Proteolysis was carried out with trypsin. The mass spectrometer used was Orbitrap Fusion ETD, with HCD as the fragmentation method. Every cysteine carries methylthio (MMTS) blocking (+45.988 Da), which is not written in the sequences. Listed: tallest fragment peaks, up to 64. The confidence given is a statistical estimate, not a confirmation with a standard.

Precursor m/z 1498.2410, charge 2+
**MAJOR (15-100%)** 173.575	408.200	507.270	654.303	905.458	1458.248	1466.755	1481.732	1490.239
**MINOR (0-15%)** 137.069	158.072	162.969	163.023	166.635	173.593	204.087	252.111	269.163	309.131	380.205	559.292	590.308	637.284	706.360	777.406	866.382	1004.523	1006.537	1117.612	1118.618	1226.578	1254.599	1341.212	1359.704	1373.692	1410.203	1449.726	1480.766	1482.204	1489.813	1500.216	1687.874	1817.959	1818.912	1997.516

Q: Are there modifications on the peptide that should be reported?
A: Yes, this peptide carries oxidation on M6.

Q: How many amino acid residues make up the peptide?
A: It has 29 residues.

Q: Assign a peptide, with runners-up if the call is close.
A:
1. NHGVVM[Oxidation]PDANKENTLNQLVGAAFGAAGQR (near certain)

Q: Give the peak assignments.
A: 905.458 y_10 | 408.200 b_4 | 654.303 b_6 | 507.270 b_5 | 309.131 b_3 | 706.360 y_7 | 559.292 y_6 | 777.406 y_8 | 252.111 b_2 | 590.308 b_6-CH4SO | 1004.523 y_11 | 1687.874 y_17 | 1359.704 y_14 | 866.382 b_8 | 380.205 a_4 | 1117.612 y_12 | 637.284 b_6-NH3